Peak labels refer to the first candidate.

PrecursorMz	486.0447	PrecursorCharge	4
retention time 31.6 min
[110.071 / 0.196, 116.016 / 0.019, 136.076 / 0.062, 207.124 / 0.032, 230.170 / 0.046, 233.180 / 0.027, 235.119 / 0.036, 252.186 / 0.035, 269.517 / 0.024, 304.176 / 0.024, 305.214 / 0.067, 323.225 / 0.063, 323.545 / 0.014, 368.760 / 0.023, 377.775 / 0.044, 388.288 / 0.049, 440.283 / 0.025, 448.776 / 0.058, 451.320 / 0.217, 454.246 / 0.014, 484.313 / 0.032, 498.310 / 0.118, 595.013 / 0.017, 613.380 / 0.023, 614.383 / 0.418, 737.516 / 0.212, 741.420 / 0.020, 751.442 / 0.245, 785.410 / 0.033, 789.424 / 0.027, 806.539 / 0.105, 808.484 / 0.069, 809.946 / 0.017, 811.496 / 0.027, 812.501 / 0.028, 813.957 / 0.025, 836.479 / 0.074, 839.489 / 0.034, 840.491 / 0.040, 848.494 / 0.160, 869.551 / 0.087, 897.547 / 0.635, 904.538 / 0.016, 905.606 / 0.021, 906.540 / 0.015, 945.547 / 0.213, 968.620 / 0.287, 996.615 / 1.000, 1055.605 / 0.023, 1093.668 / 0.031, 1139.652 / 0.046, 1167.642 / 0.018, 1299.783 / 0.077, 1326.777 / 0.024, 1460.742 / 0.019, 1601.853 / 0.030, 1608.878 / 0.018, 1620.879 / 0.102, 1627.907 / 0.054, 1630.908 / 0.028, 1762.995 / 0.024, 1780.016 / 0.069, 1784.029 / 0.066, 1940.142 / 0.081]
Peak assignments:
451.320 y1
614.383 y2
751.442 y3
848.494 y4
945.547 y5
737.516 b1
897.547 b2
996.615 b3
1093.668 b4
869.551 a2
968.620 a3
207.124 int. PH-CO
235.119 int. PH
110.071 immonium H
136.076 immonium Y
305.214 whole tag
Best match: (tmtpro)-K(tmtpro)C(cam)VPPHYK(tmtpro)
Certainty: confident
Other candidates: none found
Modifications: a TMTpro tag on the N-terminus, a TMTpro tag on K1, carbamidomethylation on C2 and a TMTpro tag on K8; Precursor error: +0.5 ppm; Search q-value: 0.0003; Protein: Mitochondrial import inner membrane translocase subunit Tim10 (Timm10, P62074); Measured neutral mass: 1940.150 Da; Order taken from the database: none

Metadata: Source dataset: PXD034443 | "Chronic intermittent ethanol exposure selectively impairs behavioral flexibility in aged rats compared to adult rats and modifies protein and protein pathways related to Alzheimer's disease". The material is from Rattus norvegicus. The protease used was trypsin. The data come from Q Exactive HF.